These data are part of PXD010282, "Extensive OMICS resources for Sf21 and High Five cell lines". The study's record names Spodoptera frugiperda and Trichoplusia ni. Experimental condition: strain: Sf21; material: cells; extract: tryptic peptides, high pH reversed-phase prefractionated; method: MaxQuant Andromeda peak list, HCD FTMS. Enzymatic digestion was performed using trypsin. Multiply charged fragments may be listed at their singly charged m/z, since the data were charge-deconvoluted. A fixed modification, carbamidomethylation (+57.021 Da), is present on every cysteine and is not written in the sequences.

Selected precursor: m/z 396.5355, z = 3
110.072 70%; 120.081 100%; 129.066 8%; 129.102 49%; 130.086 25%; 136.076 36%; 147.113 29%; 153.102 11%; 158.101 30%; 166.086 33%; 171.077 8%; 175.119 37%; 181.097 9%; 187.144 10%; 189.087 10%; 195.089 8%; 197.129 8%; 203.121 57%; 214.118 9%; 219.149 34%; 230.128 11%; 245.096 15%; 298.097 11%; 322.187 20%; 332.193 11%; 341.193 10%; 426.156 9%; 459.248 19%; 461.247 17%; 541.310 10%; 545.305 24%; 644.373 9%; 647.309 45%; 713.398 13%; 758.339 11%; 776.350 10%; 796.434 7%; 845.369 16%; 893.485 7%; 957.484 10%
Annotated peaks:
  110.072 H immonium
  129.102 y1-18
  130.086 y1-17
  147.113 y1
  203.121 a2
  341.193 y3
  541.310 y5
  713.398 y7
  796.434 y8-64
  893.485 y9-64
  957.484 y9
Top candidate: MVPM[Oxidation]TASLGHK
Assignment confidence: probable, 95%
PTMs: oxidation on M4
Elemental formula: C50H86N14O15S2
Calculated mass: 1186.5839 Da
Precursor error: +0.7 ppm
Bonds covered: 5 of 10
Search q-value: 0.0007
Protein match: Aldo-keto reductase family 1 member B1-like isoform X1 (LOC118278850, A0A9R0DHP9)
Residues: 336-346
Order not fixed by the main ion series: M1-V2, P3-M4, T5-A6, S7-L8, G9-H10